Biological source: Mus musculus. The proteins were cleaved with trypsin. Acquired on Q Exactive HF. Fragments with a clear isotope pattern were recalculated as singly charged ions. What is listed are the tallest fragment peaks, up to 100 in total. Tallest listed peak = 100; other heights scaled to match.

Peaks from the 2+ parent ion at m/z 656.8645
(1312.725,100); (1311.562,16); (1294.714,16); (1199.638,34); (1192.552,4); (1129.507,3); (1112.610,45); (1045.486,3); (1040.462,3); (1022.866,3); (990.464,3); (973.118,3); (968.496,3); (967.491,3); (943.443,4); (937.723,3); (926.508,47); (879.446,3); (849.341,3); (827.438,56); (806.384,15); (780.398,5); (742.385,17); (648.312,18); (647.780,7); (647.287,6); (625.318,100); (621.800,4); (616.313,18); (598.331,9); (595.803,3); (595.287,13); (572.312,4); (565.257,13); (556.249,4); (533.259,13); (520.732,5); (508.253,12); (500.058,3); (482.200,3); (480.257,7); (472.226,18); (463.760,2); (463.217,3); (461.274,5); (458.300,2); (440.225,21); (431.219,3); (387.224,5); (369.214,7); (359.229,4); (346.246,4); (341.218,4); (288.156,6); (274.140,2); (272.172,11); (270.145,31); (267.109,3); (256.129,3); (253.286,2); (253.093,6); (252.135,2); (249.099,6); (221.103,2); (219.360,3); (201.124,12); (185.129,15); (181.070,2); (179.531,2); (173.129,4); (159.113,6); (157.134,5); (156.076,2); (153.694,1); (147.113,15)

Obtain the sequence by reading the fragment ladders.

Precursor: m/z 656.8645; charge: 2+; neutral mass: 1311.714 Da.

y ladder from the C-terminus, baseline water + proton = 19.018:
y1 147.113: +128.095 = K
y3 346.246: +199.133 = a gap that may be A + K (this step gives no order)
y4 461.274: +115.028 = D
y5 598.331: +137.057 = H
y7 827.438: +229.107 = a gap that may be Q + T (this step gives no order)
y8 926.508: +99.070 = V
y10 1112.610: +186.102 = a gap that may be S + V (this step gives no order)
y11 1199.638: +87.028 = S
Mass difference, last y ion to MH+: 113.08 = L/I

Series: b; read from: N-terminus; start: a proton (1.007):
b2 201.124: +200.117 = a gap that may be L/I + S, or T + V (this step gives no order)
b3 288.156: +87.032 = S
b4 387.224: +99.068 = V
b? 967.491: +580.267 = residues not identified by this step
Going from the last b ion to the whole peptide (MH+ minus water): 327.22 = residues not identified by this step

That gives LSSVV<229.107>HD<199.133>K; these steps do not settle the rest. L is written for L/I.

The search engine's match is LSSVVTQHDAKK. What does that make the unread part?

229.107 = TQ (calculated 229.106)
199.133 = AK (calculated 199.132)
Whole peptide: calculated 1311.715 Da, measured 1311.714.

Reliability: 99%
Ion assignments: 147.113 = y1, 346.246 = y3, 461.274 = y4, 598.331 = y5, 827.438 = y7, 926.508 = y8, 463.760 = y8++, 1112.610 = y10, 1199.638 = y11, 201.124 = b2, 288.156 = b3, 387.224 = b4, 967.491 = b9, 270.145 = b3-H2O, 369.214 = b4-H2O, 173.129 = a2, 359.229 = a4, 1312.725 = precursor, 256.129 = internal SSV-H2O, 274.140 = internal SSV, 482.200 = internal TQHD, 968.496 = b9 iso1